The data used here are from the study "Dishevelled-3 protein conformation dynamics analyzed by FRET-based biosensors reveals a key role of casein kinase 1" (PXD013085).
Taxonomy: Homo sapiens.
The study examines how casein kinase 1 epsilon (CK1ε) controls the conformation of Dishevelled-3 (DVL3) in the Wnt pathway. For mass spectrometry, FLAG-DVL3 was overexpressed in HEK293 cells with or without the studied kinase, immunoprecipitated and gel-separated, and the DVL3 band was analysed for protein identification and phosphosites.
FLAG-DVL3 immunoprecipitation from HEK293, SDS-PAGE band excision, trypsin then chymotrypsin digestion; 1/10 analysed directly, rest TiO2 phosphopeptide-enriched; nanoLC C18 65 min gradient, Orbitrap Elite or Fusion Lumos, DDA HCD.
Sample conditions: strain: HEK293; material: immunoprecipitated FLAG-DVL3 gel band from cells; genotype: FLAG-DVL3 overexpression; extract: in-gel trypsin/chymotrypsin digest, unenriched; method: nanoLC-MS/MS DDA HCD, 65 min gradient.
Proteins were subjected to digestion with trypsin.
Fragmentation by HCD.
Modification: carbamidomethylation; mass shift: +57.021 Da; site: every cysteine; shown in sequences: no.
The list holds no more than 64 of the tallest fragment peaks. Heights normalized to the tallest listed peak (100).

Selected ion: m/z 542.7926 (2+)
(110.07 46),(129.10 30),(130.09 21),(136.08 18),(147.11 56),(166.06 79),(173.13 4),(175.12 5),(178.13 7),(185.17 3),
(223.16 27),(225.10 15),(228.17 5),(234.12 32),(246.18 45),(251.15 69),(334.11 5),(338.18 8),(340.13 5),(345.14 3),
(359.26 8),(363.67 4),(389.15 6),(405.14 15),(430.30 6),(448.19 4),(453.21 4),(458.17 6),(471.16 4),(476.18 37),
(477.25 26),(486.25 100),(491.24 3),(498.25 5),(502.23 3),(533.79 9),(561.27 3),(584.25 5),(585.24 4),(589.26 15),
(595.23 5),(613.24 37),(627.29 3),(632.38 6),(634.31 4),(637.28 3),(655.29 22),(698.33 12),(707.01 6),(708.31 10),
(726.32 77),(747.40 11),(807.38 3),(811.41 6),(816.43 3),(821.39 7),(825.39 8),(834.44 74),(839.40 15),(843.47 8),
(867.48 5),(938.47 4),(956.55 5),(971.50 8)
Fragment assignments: imm(H) (110.07), y(1)-18 (129.10), y(1)-17 (130.09), y(1) (147.11), a(2) (223.16), internal-HS (225.10), y(2)-18 (228.17), y(2) (246.18), b(2) (251.15), internal-SDM (334.11), b(3) (338.18), internal-HSD (340.13), y(3) (359.26), b(7)^2+ (363.67), internal-DMAA (389.15), internal-SDMA (405.14), y(4) (430.30), b(4) (453.21), internal-HSDM (471.16), y(9)-18^2+ (477.25), y(9)^2+ (486.25), prec-18^2+ (533.79), b(5) (584.25), a(6) (627.29), y(6) (632.38), b(6)-18 (637.28), b(6) (655.29), a(7) (698.33), b(7)-18 (708.31), b(7) (726.32), y(7) (747.40), a(8) (811.41), y(8)-18 (816.43), y(8) (834.44), b(8) (839.40), b(9) (938.47), y(9) (971.50)
Sequences that fit:
#1 IHSDMAAIVK - 0.99
Elemental formula: C47H81N13O14S | Precursor mass error: -3.7 ppm | Intensity explained: 71% | Bond coverage: 9 of 9 | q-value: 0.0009 | From protein: Segment polarity protein dishevelled homolog DVL-3 (DVL3, Q92997) | Protein positions: 408-417 | Observed mass: 1083.571 Da | Peptide ends: one end was not made by the enzyme